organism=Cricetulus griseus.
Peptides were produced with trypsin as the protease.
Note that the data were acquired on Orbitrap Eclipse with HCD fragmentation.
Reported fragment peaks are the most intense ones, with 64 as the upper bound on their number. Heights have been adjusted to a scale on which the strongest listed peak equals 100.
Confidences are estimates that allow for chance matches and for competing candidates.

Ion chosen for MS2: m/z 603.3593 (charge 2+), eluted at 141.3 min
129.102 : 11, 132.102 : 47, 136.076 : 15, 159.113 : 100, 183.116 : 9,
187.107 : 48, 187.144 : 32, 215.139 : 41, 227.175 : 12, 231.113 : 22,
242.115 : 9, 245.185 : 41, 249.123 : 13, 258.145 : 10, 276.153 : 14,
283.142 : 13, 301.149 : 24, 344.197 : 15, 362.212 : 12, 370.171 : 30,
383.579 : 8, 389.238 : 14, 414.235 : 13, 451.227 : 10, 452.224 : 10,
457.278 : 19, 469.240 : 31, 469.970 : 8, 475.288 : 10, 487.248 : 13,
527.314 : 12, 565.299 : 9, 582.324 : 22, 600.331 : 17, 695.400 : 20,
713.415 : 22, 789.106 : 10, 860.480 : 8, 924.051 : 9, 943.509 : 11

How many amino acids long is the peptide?
Number of residues: 11.

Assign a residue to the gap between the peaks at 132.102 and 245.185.
Gap of 113.083 observed, consistent with residue mass 113.084 for leucine or isoleucine (L/I).

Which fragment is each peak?
132.102 y(1) | 159.113 a(2) | 187.107 b(2) | 187.144 internal-TI-CO | 215.139 internal-TI | 227.175 y(2)-H2O | 231.113 internal-FT-H2O | 245.185 y(2) | 249.123 internal-FT | 283.142 b(3)-H2O | 301.149 b(3) | 370.171 b(4)-H2O | 414.235 internal-NSVL | 469.240 b(5)-H2O | 475.288 y(4)-H2O | 487.248 b(5) | 582.324 b(6)-H2O | 600.331 b(6) | 695.400 b(7)-H2O | 713.415 b(7) | 860.480 b(8)

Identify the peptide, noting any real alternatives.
{"SVNSVLLFTIL": 0.99}